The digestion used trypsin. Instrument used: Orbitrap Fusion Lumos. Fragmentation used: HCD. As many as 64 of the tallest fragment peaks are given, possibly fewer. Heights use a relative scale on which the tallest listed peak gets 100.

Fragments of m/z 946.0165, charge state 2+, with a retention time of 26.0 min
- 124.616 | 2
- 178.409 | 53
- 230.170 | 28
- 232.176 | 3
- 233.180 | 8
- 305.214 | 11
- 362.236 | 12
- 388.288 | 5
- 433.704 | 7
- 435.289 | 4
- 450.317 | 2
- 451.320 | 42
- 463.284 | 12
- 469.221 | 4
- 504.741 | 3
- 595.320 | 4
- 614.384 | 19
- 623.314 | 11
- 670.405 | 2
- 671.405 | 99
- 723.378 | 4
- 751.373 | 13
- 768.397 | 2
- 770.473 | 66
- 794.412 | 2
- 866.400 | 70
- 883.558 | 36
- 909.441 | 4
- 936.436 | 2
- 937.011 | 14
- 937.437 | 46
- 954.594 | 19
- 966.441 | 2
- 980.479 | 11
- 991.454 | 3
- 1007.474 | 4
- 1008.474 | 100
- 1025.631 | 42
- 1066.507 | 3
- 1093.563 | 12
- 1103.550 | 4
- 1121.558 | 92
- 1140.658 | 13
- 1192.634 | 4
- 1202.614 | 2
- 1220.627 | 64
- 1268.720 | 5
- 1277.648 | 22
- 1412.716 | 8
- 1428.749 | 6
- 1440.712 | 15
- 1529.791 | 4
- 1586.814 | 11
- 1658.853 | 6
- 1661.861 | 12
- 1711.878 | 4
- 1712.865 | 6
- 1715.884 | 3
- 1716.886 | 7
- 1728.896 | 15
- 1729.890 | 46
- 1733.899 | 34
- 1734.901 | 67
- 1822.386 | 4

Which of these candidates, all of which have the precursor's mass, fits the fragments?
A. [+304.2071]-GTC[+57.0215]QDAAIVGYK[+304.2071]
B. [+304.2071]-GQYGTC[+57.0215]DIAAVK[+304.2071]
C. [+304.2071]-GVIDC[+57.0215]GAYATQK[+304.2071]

Candidate A: [+304.2071]-GTC[+57.0215]QDAAIVGYK[+304.2071]. Matching b and y ions: 22 for A, 4 for B and 5 for C.

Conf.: very high, 99%
Peak annotations:
- b7, 1008.474
- y3, 671.405
- b8, 1121.558
- b5, 866.400
- y4, 770.473
- b9, 1220.627
- b6, 937.437
- y1, 451.320
- y7, 1025.631
- y5, 883.558
- b10, 1277.648
- y2, 614.384
- y6, 954.594
- b11, 1440.712
- p-H2O²⁺, 937.011
- b4, 751.373
- y8, 1140.658
- b1, 362.236
- b2, 463.284
- a8, 1093.563
- intact tag, 305.214
- b3, 623.314
- a7, 980.479
- a11, 1412.716
- y10, 1428.749
- y9, 1268.720
- a2, 435.289
- a4, 723.378
- y11, 1529.791
- a9, 1192.634
- a6, 909.441
- a3, 595.320
- b8-H2O, 1103.550
- b7-NH3, 991.454
- b9-H2O, 1202.614